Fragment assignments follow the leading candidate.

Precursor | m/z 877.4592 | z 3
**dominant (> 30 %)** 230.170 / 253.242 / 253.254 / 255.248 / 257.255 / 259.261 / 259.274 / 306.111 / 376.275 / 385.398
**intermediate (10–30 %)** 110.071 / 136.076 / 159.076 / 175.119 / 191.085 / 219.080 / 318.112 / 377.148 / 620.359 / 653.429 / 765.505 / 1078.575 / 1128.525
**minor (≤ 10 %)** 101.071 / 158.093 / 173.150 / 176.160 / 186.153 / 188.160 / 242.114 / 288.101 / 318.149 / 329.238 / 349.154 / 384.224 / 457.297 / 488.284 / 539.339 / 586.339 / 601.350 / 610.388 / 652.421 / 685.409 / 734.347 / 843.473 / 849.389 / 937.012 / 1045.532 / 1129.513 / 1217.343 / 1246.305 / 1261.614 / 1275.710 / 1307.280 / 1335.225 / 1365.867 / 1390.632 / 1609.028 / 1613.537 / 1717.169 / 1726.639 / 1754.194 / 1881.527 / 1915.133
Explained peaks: Imm-Y at 136.076 | b(2) at 159.076 | whole tag at 230.170 | b(3)-CH4SO at 242.114 | b(3)-H2O at 288.101 | b(3) at 306.111 | a(4) at 349.154 | y(1) at 376.275 | b(4) at 377.148 | y(2) at 539.339 | y(3) at 652.421 | y(4) at 765.505
Peptide call: SAM[+15.9949]AVEESSDEINK[+229.1629]EILYK[+229.1629]
Reliability: 90%
Lower-ranked matches: none close
Chemical formula: C108[13C]8H190N24[15N]2O40S; Calculated mass: 2629.3562 Da; Precursor mass error: -0.2 ppm; Share of listed intensity explained: 25%; Bond coverage: 7 of 18; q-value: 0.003; From protein: VWFD domain-containing protein (MGAL_10B092382A, A0A8B6HNF8); Protein's organism: Mytilus galloprovincialis; Neutral mass: 2629.356 Da; Residues the ladder does not order: S1-A2, V5-E15

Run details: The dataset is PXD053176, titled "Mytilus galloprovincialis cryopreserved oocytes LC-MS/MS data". Species: Mytilus galloprovincialis. Recorded for this sample: material: oocytes; multiplexed conditions: seawater control, DMSO 1.5 M, ethylene glycol 1.5 M, each cryoprotectant with flash freezing or monitored slow freezing; fraction: 3. Digestion was done with trypsin. The measurements were made on LTQ Orbitrap Elite.